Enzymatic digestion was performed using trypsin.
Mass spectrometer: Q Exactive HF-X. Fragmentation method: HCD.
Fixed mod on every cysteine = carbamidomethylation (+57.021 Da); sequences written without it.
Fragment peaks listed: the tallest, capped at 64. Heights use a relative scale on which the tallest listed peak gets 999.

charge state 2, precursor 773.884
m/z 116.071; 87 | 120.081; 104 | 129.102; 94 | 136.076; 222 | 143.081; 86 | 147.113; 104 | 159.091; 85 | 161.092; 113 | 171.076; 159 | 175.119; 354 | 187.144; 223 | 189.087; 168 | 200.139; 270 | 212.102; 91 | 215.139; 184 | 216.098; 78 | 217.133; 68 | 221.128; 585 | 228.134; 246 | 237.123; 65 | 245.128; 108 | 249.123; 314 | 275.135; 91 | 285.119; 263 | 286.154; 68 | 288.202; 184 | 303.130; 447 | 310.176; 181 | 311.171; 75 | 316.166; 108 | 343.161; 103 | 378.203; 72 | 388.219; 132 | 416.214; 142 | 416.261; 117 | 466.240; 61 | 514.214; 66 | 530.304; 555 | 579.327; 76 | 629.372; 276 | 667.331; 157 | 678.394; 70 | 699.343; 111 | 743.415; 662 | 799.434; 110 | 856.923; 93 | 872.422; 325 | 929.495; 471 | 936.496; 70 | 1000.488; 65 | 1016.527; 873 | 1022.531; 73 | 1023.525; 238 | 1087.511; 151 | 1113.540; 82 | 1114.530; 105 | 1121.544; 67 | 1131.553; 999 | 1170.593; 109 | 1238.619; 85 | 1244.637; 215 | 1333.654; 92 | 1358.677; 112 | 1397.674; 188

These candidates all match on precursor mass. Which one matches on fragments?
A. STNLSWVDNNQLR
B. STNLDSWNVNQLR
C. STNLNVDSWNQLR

B - STNLDSWNVNQLR. Compare the matched b and y ions: 10 for A, 14 for B and 10 for C.

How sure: firm, 99%
Matched peaks: 159.091 -> imm(W); 161.092 -> a(2); 171.076 -> b(2)-H2O; 175.119 -> y(1); 189.087 -> b(2); 200.139 -> NL-CO internal; 216.098 -> TN internal; 228.134 -> NL internal; 275.135 -> a(3); 285.119 -> b(3)-H2O; 288.202 -> y(2); 303.130 -> b(3); 343.161 -> NLD internal; 388.219 -> a(4); 416.214 -> b(4); 416.261 -> y(3); 514.214 -> b(5)-NH3; 530.304 -> y(4); 629.372 -> y(5); 743.415 -> y(6); 929.495 -> y(7); 1016.527 -> y(8); 1113.540 -> y(9)-H2O; 1114.530 -> y(9)-NH3; 1131.553 -> y(9); 1244.637 -> y(10); 1358.677 -> y(11)
Likely co-fragmented peptide: TFDEEDAAADTQGSAEVLQYR/3 at m/z 772.68, with 249.123 -> b(2); 466.240 -> y(3); 579.327 -> y(4); 678.394 -> y(5); 1022.531 -> y(9)